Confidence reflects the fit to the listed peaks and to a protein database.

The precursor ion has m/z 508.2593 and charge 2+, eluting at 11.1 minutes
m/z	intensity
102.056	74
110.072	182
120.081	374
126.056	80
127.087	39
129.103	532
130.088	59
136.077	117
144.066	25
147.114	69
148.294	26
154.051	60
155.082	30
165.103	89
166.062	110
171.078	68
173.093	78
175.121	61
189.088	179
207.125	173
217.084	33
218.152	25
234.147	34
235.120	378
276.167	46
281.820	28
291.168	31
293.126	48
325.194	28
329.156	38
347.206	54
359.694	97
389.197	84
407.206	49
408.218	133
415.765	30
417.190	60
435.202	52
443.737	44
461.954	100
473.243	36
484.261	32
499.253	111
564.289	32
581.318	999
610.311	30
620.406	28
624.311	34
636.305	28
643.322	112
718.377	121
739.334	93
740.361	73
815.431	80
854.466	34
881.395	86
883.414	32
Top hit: EAPHPHATR
Assignment confidence: firm, 99%
Mods: none
Monoisotopic mass: 1014.4995 Da
Mass error: +4.4 ppm
Matched intensity: 51%
Backbone bonds with an ion: 8 of 8
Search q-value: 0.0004
Source protein: NAD-dependent malic enzyme, mitochondrial (MAE1, P36013)
Protein's organism: Saccharomyces cerevisiae
Measured neutral mass: 1014.504 Da
Cleavage: one end was not made by the enzyme
Ions assigned: 102.056 = a1 | 110.072 = imm(H) | 173.093 = a2 | 175.121 = y1 | 207.125 = int PH-CO | 235.120 = int PH | 276.167 = y2 | 291.168 = y5++ | 347.206 = y3 | 359.694 = y6++ | 407.206 = a4 | 408.218 = y7++ | 417.190 = b4-H2O | 435.202 = b4 | 443.737 = y8++ | 484.261 = y4 | 499.253 = p-H2O++ | 564.289 = y5-NH3 | 581.318 = y5 | 718.377 = y6 | 740.361 = b7 | 815.431 = y7

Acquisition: Taxonomy: Saccharomyces cerevisiae. enzyme=trypsin. Ion dissociation was performed by HCD.